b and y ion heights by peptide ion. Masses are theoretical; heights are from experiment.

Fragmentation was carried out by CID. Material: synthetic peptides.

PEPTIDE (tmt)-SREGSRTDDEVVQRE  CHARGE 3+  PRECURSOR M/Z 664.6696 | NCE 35
304.162[1] y2
373.703[1] b5^2
432.220[2] y3
451.754[8] b6^2
473.303[4] b2
502.278[6] b7^2
531.289[5] y4
545.754[1] y9^2
559.791[59] b8^2
602.346[11] b3
617.305[100] b9^2
623.805[3] y10^2
630.357[17] y5
681.826[6] b10^2
695.831[15] y12^2
731.360[5] b11^2
746.399[2] b5
759.400[66] y6
760.353[30] y13^2
780.894[8] b12^2
838.403[1] y14^2
844.924[6] b13^2
874.427[39] y7
902.501[3] b6
989.453[3] y8
1090.501[3] y9

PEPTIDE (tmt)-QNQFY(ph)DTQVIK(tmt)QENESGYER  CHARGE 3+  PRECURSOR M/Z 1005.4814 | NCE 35
358.229[6] b1
467.225[1] y3
472.272[6] b2
524.246[3] y4
600.330[8] b3
611.278[15] y5
734.865[18] y10^2
740.321[4] y6
747.399[7] b4
791.407[17] y11^2
840.941[9] y12^2
854.364[16] y7
904.971[6] y13^2
952.490[44] b11^2
955.495[100] y14^2
983.406[7] y8
990.428[4] b5
1016.519[6] b12^2
1081.040[17] b13^2
1105.455[37] b6
1111.465[11] y9
1134.523[2] y16^2
1138.062[5] b14^2
1202.583[19] b15^2
1206.503[5] b7
1208.057[9] y17^2
1272.086[1] y18^2
1274.610[2] b17^2
1329.108[8] y19^2
1334.562[4] b8
1356.141[4] b18^2
1420.663[21] b19^2
1433.630[6] b9
1468.723[7] y10
1546.714[4] b10
1581.807[3] y11
1680.875[1] y12

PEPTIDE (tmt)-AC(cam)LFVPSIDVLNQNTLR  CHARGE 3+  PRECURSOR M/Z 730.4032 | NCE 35
288.203[5] y2
301.207[4] b1
389.251[4] y3
429.743[3] y7^2
461.238[1] b2
479.277[3] y8^2
503.294[15] y4
536.791[4] y9^2
574.322[7] b3
593.333[2] y10^2
631.352[15] y5
636.849[2] y11^2
685.375[51] y12^2
745.395[36] y6
808.444[2] y14^2
820.459[100] b5
858.479[29] y7
917.512[6] b6
957.548[5] y8
1004.544[3] b7
1072.575[10] y9
1117.628[7] b8
1185.659[2] y10
1232.655[7] b9
1331.723[3] b10
1369.743[5] y12

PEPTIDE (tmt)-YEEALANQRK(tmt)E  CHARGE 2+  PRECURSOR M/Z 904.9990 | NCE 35
393.234[23] b1
452.264[2] y5^2
487.783[5] y6^2
505.318[31] y2
522.276[66] b2
544.325[2] y7^2
579.843[39] y8^2
644.365[34] y9^2
651.319[100] b3
652.843[34] b9^2
661.419[23] y3
708.886[13] y10^2
722.356[81] b4
789.478[26] y4
831.472[60] b10^2
835.440[74] b5
906.477[8] b6
974.558[68] y6
1020.520[26] b7
1087.642[45] y7
1148.578[15] b8
1158.679[94] y8
1287.722[60] y9
1304.680[27] b9
1416.764[31] y10

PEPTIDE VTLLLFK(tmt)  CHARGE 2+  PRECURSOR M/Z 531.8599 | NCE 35
201.123[2] b2
314.207[22] b3
375.260[11] y4^2
376.276[100] y1
427.292[51] b4
431.802[34] y5^2
482.326[17] y6^2
540.376[53] b5
636.428[78] y3
687.444[42] b6
749.512[15] y4
862.596[2] y5
963.644[3] y6

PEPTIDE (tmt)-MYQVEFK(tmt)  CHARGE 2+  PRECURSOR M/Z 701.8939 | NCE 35
361.211[29] b1
376.276[20] y1
523.344[68] y2
524.274[40] b2
652.387[100] y3
751.401[74] b4
879.514[27] y5
880.444[62] b5
1027.512[17] b6
1042.577[63] y6

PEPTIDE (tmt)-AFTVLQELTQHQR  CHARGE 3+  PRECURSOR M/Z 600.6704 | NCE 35
175.119[2] y1
220.622[2] y3^2
301.207[2] b1
303.178[18] y2
335.175[7] y5^2
391.717[11] y6^2
440.236[33] y3
448.276[4] b2
456.238[7] y7^2
520.268[6] y8^2
549.323[18] b3
568.295[30] y4
576.810[6] y9^2
626.344[1] y10^2
648.392[100] b4
669.343[69] y5
749.417[20] b11^2
750.402[5] y12^2
761.476[54] b5
782.427[33] y6
813.446[24] b12^2
889.534[16] b6
911.469[31] y7
1018.577[20] b7
1039.528[12] y8
1131.661[4] b8
1152.612[2] y9
1232.709[2] b9
1360.767[2] b10

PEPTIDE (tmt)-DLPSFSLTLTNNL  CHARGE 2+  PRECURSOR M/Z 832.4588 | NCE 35
246.145[2] y2
345.197[39] b1
360.188[11] y3
458.281[30] b2
461.235[44] y4
555.334[7] b3
574.320[19] y5
642.366[19] b4
675.367[47] y6
788.451[100] y7
789.434[53] b5
875.483[23] y8
876.466[11] b6
989.551[46] b7
1022.552[7] y9
1090.598[60] b8
1109.584[5] y10
1203.682[44] b9
1206.636[28] y11
1304.730[39] b10
1319.721[14] y12

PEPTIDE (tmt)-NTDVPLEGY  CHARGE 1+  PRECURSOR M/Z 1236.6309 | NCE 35
445.261[4] b2
560.288[100] b3
578.282[5] y5
659.356[87] b4
677.350[2] y6
756.409[4] b5
869.493[17] b6
998.536[62] b7
1055.557[20] b8

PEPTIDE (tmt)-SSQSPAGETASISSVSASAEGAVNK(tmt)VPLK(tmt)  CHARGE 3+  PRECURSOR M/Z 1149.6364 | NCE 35
376.276[11] y1
404.234[1] b2
489.360[3] y2
521.873[3] y5^2
532.293[8] b3
578.895[6] y6^2
586.413[57] y3
619.325[16] b4
628.429[4] y7^2
663.947[8] y8^2
685.481[10] y4
692.458[18] y9^2
716.378[1] b5
756.979[2] y10^2
787.415[8] b6
792.498[5] y11^2
836.014[6] y12^2
844.436[7] b7
871.532[4] y13^2
915.048[13] y14^2
964.583[3] y15^2
973.479[17] b8
1008.099[4] y16^2
1042.739[11] y5
1051.615[10] y17^2
1074.526[11] b9
1108.157[6] y18^2
1156.782[6] y6
1187.191[4] y20^2
1232.596[7] b11
1237.715[8] y21^2
1255.850[11] y7
1302.236[2] y22^2
1326.887[3] y8
1330.747[5] y23^2
1345.680[11] b12
1366.266[4] y24^2
1381.714[51] b25^2
1383.909[23] y9
1414.792[14] y25^2
1431.248[100] b26^2
1458.308[6] y26^2
1479.775[3] b27^2
1512.951[7] y10
1519.744[4] b14
1522.337[4] y27^2
1536.317[12] b28^2
1565.853[3] y28^2
1583.989[4] y11
1618.812[8] b15
1671.021[4] y12
1742.058[4] y13
1776.881[3] b17
1829.090[5] y14
1863.913[1] b18

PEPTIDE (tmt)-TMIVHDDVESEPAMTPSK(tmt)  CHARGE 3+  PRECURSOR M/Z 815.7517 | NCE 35
376.276[5] y1
406.239[2] b5^2
462.258[1] b2
463.308[6] y2
480.773[15] y7^2
521.265[11] b7^2
560.361[65] y3
570.800[11] b8^2
575.342[3] b3
635.321[27] b9^2
661.408[28] y4
674.411[8] b4
678.837[9] b10^2
743.358[100] b11^2
791.885[8] b12^2
792.449[19] y5
827.403[29] b13^2
863.486[5] y6
886.422[1] y14^2
892.923[31] b14^2
926.497[2] b6
935.956[8] y15^2
943.447[46] b15^2
960.539[76] y7
1035.490[1] b17^2
1041.524[2] b7
1089.581[3] y8
1140.592[3] b8
1176.613[6] y9
1269.635[4] b9
1305.656[2] y10
1356.667[1] b10
1485.709[15] b11